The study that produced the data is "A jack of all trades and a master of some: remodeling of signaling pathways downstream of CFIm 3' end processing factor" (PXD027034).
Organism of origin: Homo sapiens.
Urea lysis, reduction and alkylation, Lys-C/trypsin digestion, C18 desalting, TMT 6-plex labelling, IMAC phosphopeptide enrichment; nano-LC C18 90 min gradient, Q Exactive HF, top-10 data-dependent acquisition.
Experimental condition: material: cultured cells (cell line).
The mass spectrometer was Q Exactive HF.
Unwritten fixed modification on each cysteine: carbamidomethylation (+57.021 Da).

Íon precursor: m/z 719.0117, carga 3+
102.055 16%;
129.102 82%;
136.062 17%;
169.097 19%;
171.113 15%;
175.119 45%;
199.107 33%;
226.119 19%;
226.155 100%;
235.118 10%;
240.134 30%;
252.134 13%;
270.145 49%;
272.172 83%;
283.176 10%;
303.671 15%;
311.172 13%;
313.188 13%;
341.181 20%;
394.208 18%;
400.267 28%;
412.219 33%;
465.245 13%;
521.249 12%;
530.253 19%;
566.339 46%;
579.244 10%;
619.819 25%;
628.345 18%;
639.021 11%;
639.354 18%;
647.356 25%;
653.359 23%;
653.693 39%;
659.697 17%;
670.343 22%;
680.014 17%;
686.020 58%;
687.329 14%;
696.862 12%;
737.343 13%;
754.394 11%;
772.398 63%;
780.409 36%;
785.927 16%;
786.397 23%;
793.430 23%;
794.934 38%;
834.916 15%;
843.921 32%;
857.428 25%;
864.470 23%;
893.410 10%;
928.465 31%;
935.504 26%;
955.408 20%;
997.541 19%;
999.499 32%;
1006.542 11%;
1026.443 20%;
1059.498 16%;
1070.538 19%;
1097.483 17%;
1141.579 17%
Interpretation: no reliable match